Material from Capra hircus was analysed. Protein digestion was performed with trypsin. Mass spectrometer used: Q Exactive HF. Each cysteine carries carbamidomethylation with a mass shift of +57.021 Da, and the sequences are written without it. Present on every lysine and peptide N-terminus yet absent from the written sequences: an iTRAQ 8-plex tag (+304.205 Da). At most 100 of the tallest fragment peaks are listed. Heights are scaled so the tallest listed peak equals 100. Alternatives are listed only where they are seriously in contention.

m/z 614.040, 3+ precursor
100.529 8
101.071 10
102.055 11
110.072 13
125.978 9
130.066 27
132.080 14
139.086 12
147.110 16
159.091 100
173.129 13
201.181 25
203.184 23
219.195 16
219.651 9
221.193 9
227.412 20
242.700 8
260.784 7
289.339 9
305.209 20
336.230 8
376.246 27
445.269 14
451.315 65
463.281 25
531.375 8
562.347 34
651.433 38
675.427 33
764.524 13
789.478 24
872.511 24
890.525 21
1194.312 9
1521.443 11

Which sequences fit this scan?
ASVLNTWISLK
Confidence: very strong

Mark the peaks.
y1 at 451.315, y3 at 651.433, y4 at 764.524, b1 at 376.246, b2 at 463.281, b3 at 562.347, b4 at 675.427, b5 at 789.478, b6 at 890.525, b2-H2O at 445.269, b6-H2O at 872.511, W immonium at 159.091

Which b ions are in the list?
b1, b2, b3, b4, b5 and b6.

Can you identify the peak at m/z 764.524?
The peak at m/z 764.524 belongs to y4, i.e. the last 4 residues (ISLK), charge 1+.